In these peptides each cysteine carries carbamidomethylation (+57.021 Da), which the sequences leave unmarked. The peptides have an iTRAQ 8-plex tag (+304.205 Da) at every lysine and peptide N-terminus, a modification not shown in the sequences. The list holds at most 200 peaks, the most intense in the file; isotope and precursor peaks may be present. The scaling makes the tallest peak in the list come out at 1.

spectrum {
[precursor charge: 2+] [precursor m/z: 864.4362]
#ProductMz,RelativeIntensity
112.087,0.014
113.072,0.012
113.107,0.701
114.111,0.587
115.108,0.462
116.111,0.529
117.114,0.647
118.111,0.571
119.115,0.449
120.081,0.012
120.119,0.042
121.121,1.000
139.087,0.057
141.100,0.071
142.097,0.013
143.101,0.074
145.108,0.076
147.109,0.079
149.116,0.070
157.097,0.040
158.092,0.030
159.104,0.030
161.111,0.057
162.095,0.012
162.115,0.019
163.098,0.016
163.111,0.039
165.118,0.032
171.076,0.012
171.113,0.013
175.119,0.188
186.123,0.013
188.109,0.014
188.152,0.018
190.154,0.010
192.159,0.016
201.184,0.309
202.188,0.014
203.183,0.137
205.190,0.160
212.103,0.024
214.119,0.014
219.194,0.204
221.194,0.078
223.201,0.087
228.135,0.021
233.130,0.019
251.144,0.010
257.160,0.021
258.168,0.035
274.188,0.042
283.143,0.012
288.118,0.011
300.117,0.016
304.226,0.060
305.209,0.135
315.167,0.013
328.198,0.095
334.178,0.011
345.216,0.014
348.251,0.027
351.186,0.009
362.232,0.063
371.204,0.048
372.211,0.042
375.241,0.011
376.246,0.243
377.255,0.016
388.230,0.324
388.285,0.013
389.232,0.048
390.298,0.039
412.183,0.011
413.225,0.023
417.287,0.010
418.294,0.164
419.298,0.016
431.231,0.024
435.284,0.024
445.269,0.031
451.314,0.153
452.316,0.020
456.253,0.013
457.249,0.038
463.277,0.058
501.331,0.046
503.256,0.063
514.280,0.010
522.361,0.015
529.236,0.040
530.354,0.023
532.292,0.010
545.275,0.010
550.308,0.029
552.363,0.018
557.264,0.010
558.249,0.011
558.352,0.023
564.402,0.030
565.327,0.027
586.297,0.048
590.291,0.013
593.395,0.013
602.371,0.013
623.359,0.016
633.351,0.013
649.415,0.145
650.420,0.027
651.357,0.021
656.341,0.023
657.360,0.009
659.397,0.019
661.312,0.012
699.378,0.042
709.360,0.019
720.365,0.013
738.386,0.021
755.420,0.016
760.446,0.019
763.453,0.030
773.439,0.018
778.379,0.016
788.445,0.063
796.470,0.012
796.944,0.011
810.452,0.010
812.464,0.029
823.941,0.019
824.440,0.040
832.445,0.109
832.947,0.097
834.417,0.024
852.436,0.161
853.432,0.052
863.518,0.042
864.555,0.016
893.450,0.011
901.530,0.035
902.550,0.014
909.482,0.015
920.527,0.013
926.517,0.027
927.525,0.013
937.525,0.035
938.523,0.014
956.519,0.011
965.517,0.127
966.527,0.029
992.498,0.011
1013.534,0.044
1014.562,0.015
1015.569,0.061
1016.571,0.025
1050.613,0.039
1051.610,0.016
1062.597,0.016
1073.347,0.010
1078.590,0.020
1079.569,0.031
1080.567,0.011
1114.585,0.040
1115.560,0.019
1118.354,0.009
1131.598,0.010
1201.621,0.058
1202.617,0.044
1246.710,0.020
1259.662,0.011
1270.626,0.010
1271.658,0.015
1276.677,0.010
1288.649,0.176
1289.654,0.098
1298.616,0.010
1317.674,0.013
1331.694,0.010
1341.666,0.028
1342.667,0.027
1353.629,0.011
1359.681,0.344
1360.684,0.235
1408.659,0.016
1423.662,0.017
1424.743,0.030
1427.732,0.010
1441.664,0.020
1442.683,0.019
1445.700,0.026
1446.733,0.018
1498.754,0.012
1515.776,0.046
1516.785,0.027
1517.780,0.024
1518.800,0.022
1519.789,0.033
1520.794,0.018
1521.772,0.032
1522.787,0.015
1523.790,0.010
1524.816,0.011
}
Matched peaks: 175.119 y1 +R | 274.188 y2 +V | 388.230 y3 +N | 503.256 y4 +D | 376.246 b1 +A | 463.277 b2 +S | 550.308 b3 +S | 651.357 b4 +T | 738.386 b5 +S | 852.436 b6 +N | 965.517 b7 +L | 1078.590 b8 +I | 158.092 y1-NH3 | 257.160 y2-NH3 | 371.204 y3-NH3 | 699.378 y6-CH4SO | 812.464 y7-CH4SO | 1013.534 y9-CH4SO | 1114.585 y10-CH4SO | 1288.649 y12-CH4SO | 445.269 b2-H2O | 532.292 b3-H2O | 633.351 b4-H2O | 720.365 b5-H2O | 834.417 b6-H2O | 348.251 a1 | 435.284 a2 | 623.359 a4 | 824.440 a6 | 937.525 a7 | 832.445 p-CH4SO++ | 315.167 internal-SNL | 112.087 R-NH3 immonium | 305.209 intact tag | 113.107 reporter ion | 114.111 reporter ion | 115.108 reporter ion | 116.111 reporter ion | 117.114 reporter ion | 118.111 reporter ion | 119.115 reporter ion | 120.119 reporter ion | 121.121 reporter ion | 389.232 y3 isotope | 832.947 p-CH4SO++ isotope | 853.432 b6 isotope | 938.523 a7 isotope | 966.527 b7 isotope | 1289.654 y12-CH4SO isotope
Possible peptides: {"ASSTSNLIM(ox)DNVR": "90%"}
Modifications: oxidation on M9 | Molecular formula: C63[13C]7H122N21[15N]O26S | Intensity explained: 59%

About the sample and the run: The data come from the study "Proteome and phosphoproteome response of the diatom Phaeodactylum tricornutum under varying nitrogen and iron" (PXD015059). In terms of species, the sample is from Phaeodactylum tricornutum. Conditions of this sample: material: cells. The proteins underwent trypsin digestion. The experiment used LTQ Orbitrap Velos as its mass spectrometer.